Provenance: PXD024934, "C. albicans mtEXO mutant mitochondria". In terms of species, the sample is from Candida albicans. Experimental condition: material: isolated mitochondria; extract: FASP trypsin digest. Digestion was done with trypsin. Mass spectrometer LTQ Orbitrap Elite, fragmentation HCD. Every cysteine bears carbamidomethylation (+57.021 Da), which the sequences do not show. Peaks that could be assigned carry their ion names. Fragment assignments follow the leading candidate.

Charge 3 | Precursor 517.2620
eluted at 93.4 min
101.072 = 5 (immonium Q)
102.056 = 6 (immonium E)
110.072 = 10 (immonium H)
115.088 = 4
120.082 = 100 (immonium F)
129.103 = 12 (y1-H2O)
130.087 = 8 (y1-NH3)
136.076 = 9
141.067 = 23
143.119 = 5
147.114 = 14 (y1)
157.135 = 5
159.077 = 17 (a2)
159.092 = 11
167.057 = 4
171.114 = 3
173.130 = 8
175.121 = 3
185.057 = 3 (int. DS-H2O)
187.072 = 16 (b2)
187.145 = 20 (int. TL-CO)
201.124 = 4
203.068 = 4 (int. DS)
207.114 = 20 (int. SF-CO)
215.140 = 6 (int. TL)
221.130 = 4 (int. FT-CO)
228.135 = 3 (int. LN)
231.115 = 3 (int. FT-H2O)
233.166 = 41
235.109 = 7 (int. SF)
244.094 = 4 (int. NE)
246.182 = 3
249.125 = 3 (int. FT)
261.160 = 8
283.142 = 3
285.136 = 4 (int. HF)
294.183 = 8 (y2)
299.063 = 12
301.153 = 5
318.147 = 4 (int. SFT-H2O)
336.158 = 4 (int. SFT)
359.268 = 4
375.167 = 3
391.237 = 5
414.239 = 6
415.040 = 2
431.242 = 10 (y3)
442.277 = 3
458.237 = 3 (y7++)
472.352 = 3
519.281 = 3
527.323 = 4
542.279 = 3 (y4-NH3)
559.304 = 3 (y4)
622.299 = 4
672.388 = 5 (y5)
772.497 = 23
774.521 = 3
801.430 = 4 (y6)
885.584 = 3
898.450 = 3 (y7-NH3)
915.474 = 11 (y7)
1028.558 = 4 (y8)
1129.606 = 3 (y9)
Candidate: ADSFTLNELQHFK (very high)
Chemical formula: C70H104N18O22
Monoisotopic mass: 1548.7573 Da
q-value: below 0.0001
Species: Candida albicans
Neutral mass: 1548.764 Da
Likely interfering peptide: FLGGSVILVK (2+), giving y2 246.182, b2 261.160, y3 359.268, y4 472.352, y8 772.497, y9 885.584